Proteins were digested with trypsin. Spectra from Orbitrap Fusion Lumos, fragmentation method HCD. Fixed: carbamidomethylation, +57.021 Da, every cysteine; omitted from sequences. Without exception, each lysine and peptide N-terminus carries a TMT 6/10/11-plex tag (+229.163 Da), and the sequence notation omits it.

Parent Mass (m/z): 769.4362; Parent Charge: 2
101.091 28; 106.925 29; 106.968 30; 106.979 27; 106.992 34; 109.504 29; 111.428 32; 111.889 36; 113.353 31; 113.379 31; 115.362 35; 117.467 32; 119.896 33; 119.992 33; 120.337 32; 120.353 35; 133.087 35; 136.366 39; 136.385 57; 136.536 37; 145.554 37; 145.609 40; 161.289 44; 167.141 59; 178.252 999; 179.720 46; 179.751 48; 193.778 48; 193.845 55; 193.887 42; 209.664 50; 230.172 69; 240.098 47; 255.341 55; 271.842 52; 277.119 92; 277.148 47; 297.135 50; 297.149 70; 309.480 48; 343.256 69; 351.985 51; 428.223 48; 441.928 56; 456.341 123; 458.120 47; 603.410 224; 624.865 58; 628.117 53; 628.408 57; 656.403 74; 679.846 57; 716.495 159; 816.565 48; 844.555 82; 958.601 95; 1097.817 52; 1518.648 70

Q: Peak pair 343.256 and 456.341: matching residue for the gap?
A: The residue matching the gap of 113.085 is leucine or isoleucine (L/I), residue mass 113.084.

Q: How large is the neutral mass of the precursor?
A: 1536.858 Da, i.e. (m/z − 1.00728) × 2.

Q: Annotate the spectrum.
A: intact tag at 230.17 | y2-NH3 at 277.12 | b1 at 343.26 | b2 at 456.34 | b3 at 603.41 | b4 at 716.50 | a5 at 816.57 | b5 at 844.56 | b7 at 958.60

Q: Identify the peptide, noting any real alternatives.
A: ILFLQGGASQQF [99%]

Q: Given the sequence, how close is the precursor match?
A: Calculation gives m/z 769.4324, hence an error of +4.9 ppm.